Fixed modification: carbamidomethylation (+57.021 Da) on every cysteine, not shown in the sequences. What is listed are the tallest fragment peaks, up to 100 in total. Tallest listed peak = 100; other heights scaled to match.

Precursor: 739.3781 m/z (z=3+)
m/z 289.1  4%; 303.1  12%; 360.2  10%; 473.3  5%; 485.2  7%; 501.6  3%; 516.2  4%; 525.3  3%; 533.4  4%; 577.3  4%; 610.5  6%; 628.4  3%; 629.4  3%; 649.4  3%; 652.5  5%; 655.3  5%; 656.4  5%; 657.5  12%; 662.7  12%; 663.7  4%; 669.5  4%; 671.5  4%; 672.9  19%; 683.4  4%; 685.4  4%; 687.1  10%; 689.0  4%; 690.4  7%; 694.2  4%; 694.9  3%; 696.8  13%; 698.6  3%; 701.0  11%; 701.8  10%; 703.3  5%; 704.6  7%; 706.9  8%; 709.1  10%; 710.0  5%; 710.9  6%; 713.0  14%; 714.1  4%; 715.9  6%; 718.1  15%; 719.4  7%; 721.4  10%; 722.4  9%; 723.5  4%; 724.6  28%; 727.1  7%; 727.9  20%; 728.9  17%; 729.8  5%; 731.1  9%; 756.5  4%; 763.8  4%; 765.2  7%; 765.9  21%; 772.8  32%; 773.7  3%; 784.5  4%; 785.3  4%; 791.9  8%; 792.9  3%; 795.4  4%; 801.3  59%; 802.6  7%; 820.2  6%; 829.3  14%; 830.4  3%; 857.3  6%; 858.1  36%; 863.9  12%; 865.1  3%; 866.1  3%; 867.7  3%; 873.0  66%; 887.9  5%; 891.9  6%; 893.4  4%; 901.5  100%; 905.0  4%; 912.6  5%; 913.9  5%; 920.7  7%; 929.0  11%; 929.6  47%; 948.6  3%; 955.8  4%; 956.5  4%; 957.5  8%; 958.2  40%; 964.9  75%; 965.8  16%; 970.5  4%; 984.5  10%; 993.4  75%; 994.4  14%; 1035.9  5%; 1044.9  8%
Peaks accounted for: none made
Assignment: unassigned

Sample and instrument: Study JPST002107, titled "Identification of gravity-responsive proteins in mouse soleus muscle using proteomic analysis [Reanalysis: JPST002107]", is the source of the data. Source species: Mus musculus. Proteins were digested with trypsin. Precursors were fragmented using CID; instrument: LTQ Orbitrap Elite. Fragment masses are of low resolution, good to about 0.5 m/z.